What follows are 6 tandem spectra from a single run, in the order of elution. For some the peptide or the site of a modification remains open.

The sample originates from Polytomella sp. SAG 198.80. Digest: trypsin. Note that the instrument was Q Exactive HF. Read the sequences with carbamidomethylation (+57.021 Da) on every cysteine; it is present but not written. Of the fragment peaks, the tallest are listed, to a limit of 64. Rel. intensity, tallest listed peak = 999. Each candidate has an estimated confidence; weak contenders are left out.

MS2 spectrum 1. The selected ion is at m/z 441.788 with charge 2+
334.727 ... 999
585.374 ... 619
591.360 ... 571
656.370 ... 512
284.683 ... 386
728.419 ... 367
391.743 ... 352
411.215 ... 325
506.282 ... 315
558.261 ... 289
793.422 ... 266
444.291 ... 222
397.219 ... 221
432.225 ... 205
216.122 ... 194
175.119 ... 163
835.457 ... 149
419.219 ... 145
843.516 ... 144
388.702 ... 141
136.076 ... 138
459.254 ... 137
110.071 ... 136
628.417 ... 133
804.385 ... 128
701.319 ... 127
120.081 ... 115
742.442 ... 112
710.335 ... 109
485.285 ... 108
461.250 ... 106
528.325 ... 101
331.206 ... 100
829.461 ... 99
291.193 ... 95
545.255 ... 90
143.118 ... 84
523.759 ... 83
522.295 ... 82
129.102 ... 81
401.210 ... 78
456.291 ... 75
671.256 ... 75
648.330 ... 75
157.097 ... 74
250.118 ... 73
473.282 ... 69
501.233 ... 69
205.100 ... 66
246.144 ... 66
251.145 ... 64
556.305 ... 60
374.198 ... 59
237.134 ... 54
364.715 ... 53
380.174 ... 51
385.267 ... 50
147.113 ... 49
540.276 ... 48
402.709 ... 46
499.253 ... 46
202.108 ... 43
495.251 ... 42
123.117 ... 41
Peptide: no confident match

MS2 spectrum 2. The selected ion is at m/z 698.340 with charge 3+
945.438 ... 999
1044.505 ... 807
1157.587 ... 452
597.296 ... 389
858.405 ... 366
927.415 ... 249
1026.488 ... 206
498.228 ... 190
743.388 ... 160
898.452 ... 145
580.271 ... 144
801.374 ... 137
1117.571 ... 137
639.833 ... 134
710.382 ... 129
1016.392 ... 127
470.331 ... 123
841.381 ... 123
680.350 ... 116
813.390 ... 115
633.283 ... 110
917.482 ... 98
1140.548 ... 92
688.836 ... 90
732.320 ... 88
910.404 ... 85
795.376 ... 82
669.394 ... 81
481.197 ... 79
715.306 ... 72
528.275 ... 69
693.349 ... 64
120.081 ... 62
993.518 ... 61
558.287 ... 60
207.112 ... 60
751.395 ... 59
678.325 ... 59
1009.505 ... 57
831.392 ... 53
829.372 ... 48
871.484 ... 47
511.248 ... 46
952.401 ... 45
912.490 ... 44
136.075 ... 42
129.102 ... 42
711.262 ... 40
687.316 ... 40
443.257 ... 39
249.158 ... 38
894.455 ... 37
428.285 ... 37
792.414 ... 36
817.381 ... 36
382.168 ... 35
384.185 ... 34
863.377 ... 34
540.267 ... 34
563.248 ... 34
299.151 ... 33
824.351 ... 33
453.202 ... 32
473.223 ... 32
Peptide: unassigned

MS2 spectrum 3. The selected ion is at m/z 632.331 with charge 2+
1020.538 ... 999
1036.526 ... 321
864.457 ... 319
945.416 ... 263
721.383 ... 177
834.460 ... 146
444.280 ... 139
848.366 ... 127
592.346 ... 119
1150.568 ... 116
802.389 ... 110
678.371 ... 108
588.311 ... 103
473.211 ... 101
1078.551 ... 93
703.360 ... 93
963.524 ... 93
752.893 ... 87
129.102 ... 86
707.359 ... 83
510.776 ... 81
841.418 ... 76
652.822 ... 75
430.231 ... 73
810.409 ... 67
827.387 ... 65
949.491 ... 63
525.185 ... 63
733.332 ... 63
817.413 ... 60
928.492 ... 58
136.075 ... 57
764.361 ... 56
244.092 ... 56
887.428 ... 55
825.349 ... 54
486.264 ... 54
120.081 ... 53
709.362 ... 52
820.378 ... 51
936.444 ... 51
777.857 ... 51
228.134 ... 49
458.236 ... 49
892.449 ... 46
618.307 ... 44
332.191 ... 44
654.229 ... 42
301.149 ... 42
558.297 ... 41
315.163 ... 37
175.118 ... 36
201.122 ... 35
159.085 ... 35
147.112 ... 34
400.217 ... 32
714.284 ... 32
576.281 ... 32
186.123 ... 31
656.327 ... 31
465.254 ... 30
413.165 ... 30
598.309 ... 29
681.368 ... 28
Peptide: LNSDLEFINAK (confidence 99%)
Modifications: none
Matched intensity: 22%
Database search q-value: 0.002
Peak labels:
| m/z | ion |
|---|---|
| 147.11 | y1 |
| 332.19 | y3 |
| 592.35 | y5 |
| 721.38 | y6 |
| 834.46 | y7 |
| 949.49 | y8 |
| 1036.53 | y9 |
| 1150.57 | y10 |
| 228.13 | b2 |
| 315.16 | b3 |
| 129.10 | y1-H2O |
| 201.12 | y2-NH3 |
| 413.17 | b4-NH3 |
| 120.08 | Imm-F |

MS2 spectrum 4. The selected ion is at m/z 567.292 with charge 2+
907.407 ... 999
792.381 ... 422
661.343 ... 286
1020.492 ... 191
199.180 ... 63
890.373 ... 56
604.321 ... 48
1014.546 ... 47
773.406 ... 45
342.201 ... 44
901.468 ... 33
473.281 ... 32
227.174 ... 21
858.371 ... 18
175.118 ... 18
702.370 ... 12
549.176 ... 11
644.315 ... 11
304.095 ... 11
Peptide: ILDPQQYEK (confidence 70%)
Peak labels:
| m/z | ion |
|---|---|
| 792.38 | y6 |
| 907.41 | y7 |
| 1020.49 | y8 |
| 227.17 | b2 |
| 342.20 | b3 |
| 890.37 | y7-NH3 |
| 199.18 | a2 |

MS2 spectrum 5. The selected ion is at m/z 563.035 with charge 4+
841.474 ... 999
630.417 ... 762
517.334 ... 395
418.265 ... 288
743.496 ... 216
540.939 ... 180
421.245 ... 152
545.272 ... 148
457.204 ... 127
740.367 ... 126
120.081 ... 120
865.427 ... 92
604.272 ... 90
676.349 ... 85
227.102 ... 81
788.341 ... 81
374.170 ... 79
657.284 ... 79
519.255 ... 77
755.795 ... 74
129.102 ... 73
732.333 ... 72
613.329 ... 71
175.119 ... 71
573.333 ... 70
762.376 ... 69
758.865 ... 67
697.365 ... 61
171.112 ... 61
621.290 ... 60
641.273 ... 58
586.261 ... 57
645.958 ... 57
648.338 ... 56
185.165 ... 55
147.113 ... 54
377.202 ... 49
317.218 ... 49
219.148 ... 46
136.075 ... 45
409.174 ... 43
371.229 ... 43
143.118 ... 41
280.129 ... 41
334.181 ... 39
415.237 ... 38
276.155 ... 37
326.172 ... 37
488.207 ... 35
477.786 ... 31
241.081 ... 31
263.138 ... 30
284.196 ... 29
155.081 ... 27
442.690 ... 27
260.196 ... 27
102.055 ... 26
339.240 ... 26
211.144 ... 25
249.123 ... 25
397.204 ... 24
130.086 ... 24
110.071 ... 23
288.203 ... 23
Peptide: no peptide assigned

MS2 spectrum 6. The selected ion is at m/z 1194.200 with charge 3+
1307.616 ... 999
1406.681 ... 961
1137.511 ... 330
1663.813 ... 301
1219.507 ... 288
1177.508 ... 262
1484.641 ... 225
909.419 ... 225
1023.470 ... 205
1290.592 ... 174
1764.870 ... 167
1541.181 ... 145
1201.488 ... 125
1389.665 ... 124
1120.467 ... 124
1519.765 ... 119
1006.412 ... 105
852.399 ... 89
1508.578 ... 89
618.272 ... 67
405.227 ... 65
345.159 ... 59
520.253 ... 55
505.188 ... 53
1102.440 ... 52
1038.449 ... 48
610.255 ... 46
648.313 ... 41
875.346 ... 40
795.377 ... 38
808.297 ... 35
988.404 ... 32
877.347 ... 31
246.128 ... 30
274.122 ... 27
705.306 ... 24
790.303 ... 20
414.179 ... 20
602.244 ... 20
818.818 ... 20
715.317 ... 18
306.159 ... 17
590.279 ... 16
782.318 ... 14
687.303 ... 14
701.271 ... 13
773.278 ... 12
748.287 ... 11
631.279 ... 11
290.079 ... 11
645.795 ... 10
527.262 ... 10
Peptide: no peptide assigned